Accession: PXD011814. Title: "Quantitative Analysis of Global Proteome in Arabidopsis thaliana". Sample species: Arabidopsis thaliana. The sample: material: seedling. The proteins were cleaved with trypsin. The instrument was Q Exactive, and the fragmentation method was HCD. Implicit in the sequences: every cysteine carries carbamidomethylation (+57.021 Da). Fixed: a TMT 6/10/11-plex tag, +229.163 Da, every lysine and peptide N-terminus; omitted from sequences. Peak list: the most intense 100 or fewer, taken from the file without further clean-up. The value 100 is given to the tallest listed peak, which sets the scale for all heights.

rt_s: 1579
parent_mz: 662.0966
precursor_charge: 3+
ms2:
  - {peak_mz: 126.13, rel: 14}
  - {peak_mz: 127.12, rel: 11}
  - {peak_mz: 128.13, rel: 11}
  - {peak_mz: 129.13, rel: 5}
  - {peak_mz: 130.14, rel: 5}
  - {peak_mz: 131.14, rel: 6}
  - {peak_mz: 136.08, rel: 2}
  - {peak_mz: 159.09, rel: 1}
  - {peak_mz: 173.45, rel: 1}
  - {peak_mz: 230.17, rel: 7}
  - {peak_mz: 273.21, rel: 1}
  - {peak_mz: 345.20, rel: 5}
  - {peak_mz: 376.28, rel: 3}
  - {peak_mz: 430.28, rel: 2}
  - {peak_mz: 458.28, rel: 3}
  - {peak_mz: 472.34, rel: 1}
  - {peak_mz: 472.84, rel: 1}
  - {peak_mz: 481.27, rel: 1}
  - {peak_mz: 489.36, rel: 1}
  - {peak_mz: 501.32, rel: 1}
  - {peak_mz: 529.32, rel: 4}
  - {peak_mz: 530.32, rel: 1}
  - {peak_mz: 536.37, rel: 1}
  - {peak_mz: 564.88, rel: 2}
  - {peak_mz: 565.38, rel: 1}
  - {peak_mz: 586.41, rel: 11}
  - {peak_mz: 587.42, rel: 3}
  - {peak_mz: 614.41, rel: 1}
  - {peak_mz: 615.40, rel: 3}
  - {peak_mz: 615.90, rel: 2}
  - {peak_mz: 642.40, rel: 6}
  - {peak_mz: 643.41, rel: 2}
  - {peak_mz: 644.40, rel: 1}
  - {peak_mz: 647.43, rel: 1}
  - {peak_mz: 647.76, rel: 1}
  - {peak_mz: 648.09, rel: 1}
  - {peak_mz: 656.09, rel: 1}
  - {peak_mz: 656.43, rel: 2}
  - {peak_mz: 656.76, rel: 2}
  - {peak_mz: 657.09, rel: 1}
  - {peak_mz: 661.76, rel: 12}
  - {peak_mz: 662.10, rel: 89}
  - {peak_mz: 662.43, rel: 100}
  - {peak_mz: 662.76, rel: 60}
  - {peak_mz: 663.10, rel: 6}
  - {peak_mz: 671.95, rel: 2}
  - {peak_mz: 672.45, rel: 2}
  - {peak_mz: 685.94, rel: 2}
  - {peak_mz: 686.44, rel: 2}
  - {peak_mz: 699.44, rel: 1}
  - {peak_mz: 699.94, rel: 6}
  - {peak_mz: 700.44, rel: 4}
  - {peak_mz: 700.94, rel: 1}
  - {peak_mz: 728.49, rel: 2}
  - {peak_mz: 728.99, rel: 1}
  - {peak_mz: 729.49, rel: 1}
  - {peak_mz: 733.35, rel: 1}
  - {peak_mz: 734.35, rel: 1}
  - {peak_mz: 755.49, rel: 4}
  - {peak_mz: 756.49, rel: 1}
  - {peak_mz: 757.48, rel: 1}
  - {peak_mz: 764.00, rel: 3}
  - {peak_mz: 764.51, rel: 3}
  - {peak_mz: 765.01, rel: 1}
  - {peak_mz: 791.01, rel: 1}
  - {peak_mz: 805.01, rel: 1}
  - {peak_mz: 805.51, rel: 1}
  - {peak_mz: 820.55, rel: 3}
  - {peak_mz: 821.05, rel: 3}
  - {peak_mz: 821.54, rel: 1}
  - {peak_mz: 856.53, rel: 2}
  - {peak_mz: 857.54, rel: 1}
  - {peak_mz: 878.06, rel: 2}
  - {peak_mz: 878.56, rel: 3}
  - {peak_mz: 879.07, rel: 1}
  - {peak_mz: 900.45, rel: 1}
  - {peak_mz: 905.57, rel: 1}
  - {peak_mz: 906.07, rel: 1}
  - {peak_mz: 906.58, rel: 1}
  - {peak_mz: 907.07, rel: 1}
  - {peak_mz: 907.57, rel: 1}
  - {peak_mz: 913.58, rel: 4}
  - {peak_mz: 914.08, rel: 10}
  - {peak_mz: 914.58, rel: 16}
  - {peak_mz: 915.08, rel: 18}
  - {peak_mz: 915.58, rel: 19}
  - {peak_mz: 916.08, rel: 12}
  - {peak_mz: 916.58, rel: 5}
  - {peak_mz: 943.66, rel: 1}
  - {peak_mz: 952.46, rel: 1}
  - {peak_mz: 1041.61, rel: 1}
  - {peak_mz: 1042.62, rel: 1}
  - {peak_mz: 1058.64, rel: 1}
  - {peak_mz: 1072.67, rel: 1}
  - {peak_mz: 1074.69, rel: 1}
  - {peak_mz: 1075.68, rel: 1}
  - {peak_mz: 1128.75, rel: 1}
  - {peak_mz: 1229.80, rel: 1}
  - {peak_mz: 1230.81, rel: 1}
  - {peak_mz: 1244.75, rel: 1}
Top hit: DIALITGQKPIK, 99%
Mods: only the fixed ones | Theoretical neutral mass: 1983.2701 Da | Mass error: -1.1 ppm | Share of listed intensity explained: 76% | Bonds covered: 11 of 11 | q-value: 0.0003 | Source protein: Large ribosomal subunit protein uL5c (RPL5, O04603) | Organism: Arabidopsis thaliana | Order not shown by the fragments: none
Annotation: 662.43 [p^3 iso1], 662.10 [p^3], 662.76 [p^3 iso2], 126.13 [reporter], 586.41 [y3], 127.12 [reporter], 128.13 [reporter], 230.17 [tag ion], 699.94 [b9^2], 663.10 [p^3 iso3], 131.14 [reporter], 642.40 [b4], 130.14 [reporter], 129.13 [reporter], 345.20 [b1], 529.32 [b3], 700.44 [b9^2 iso1], 755.49 [b5], 376.28 [y1], 587.42 [y3 iso1], 615.40 [y7^2], 764.00 [y10^2], 458.28 [b2], 764.51 [y10^2 iso1], 821.05 [y11^2 iso1], 820.55 [y11^2], 656.43 [p-17^3], 671.95 [y8^2], 728.49 [y9^2], 564.88 [y6^2], 656.76 [p-17^3 iso1], 615.90 [y7^2 iso1], 643.41 [b4 iso1], 430.28 [a2], 856.53 [b6], 672.45 [y8^2 iso1], 756.49 [b5 iso1], 1229.80 [y7], 472.34 [y4^2], 657.09 [p-17^3 iso2], 728.99 [y9^2 iso1], 700.94 [b9^2 iso2], 805.01 [b11^2], 565.38 [y6^2 iso1], 656.09 [p-18^3], 1041.61 [b8], 501.32 [a3], 1128.75 [y6], 1230.81 [y7 iso1], 805.51 [b11^2 iso1], 536.37 [y5^2], 821.54 [y11^2 iso2], 943.66 [y4], 765.01 [y10^2 iso2], 530.32 [b3 iso1], 614.41 [a4], 489.36 [y2], 472.84 [y4^2 iso1], 857.54 [b6 iso1], 729.49 [y9^2 iso2]